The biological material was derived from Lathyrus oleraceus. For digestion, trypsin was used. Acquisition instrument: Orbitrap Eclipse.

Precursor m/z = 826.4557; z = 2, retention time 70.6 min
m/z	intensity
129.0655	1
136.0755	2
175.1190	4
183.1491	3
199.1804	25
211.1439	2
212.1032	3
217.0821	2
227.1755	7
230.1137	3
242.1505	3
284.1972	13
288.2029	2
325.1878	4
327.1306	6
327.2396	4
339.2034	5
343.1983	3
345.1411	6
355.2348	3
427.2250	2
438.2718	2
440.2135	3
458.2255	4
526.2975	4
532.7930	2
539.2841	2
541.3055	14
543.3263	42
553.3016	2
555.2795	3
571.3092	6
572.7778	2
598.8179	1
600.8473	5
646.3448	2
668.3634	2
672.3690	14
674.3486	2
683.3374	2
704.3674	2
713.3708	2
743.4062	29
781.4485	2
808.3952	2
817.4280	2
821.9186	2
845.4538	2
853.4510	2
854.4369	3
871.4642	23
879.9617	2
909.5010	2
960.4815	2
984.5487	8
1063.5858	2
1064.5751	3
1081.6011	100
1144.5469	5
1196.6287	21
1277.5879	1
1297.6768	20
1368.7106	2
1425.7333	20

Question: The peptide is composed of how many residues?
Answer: 16 residues long.

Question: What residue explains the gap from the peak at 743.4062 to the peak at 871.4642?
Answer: Difference 128.0580, in line with glutamine (Q) (residue mass 128.0586).

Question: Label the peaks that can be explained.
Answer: 1081.6011: y10+, 543.3263: y5+, 743.4062: y7+, 199.1804: a2+, 871.4642: y8+, 1196.6287: y11+, 1297.6768: y12+, 1425.7333: y14+, 541.3055: y10++, 672.3690: y6+, 284.1972: b3+, 984.5487: y9+, 227.1755: b2+, 345.1411: internal GATD, 571.3092: b6+, 339.2034: internal PLQ, 327.2396: a4+, 526.2975: y5-NH3+, 175.1190: y1+, 355.2348: b4+, 1064.5751: y10-NH3+, 854.4369: y8-NH3+, 183.1491: internal PL-CO, 230.1137: internal GAT, 242.1505: internal LQ, 343.1983: internal IGAT, 212.1032: internal GAT-H2O, 217.0821: internal TD, 539.2841: internal PLQAE, 553.3016: b6-H2O+, 1368.7106: y13+, 532.7930: y10-NH3++, 713.3708: y14++, 211.1439: internal PL, 853.4510: y8-H2O+, 704.3674: y14-H2O++, 288.2029: y2+, 668.3634: b7+, 781.4485: b8+, 1063.5858: y10-H2O+, 438.2718: b5-H2O+, 909.5010: b9+, 129.0655: internal GA, 598.8179: y11++

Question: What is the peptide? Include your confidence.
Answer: LIGATDPLQAEPGTIR
Certainty: confident
Runners-up: nothing close

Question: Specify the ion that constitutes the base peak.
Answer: At m/z 1081.6011 the ion is y10+, which denotes the last 10 residues (PLQAEPGTIR), charge 1+.

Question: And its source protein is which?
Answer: Nucleoside diphosphate kinase 2, chloroplastic (NDPK2, P47923, Pisum sativum), residues 168 to 183; the same sequence is also encoded elsewhere (other genes: 2).

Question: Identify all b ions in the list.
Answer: b2, b3, b4, b6, b7, b8 and b9.

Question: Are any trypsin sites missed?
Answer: None present.